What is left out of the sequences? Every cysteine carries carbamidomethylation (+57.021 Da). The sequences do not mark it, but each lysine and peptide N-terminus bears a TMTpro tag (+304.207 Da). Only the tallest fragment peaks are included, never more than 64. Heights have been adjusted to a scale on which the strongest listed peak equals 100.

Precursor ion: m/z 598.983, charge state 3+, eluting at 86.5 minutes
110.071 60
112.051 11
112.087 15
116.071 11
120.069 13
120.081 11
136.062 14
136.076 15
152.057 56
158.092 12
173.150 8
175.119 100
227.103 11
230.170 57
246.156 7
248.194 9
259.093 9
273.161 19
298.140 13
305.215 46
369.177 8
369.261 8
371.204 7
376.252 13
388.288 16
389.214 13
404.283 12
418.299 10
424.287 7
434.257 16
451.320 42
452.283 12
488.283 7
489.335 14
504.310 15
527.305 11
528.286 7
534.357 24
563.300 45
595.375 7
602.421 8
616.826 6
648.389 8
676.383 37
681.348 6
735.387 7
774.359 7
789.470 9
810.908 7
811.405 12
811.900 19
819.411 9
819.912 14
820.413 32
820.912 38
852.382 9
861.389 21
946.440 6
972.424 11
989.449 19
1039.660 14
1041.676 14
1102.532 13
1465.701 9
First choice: EELIQSMDRVDR, very high, 99%
Molecular formula: C68[13C]7H128N20[15N]2O26S | Monoisotopic mass: 1793.9266 Da | Cleavages seen: 7 of 11 | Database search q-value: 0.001 | Taxon: Homo sapiens | Precursor neutral mass: 1793.927 Da
Explained peaks: 112.087 (R-NH3 immonium), 158.092 (y(1)-NH3), 175.119 (y(1)), 273.161 (y(4)(2+)), 305.215 (tag ion), 371.204 (y(3)-H2O), 389.214 (y(3)), 434.257 (b(1)), 527.305 (y(4)-H2O), 528.286 (y(4)-NH3), 563.300 (b(2)), 616.826 (y(10)(2+)), 648.389 (a(3)), 676.383 (b(3)), 681.348 (y(11)(2+)), 774.359 (y(6)-NH3), 789.470 (b(4)), 810.908 (b(11)(2+)), 811.405 (b(11)(2+)+i), 811.900 (b(11)(2+)+2i), 861.389 (y(7)-NH3), 989.449 (y(8)-NH3), 1102.532 (y(9)-NH3)

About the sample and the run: The material is from Homo sapiens. The proteins were cleaved with trypsin. The fragmentation method was HCD, and the measurements were made on Orbitrap Exploris 480.